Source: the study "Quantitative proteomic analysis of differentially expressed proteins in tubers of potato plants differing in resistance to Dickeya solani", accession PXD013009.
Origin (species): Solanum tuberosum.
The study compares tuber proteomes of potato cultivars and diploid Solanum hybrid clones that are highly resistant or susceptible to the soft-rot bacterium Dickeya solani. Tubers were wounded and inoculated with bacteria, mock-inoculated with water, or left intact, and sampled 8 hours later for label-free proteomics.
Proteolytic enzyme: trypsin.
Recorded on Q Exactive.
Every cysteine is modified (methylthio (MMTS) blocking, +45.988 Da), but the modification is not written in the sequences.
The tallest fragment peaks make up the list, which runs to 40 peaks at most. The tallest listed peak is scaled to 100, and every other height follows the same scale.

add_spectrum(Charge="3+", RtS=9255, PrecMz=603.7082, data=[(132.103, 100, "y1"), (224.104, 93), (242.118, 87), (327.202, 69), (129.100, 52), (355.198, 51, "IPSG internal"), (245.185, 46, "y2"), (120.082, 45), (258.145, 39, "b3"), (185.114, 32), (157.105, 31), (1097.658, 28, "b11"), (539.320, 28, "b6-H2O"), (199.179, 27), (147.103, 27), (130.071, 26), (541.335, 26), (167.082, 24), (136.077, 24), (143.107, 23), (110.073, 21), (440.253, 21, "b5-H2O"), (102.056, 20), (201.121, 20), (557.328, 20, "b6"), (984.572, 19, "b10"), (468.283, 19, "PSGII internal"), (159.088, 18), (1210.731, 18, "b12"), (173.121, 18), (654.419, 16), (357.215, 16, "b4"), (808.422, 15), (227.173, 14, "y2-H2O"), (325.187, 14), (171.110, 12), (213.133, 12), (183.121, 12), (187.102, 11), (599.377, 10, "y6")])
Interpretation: SGIVTVIKDALIPSGIII
Confidence in the match: 0.90
Runners-up: none close
Mods: none
Molecular formula: C84H149N19O24
Calculated monoisotopic mass: 1808.1023 Da
Precursor mass error: +0.3 ppm
Order taken from the database: S1-I3, T5-V6, I7-A10, P13-I16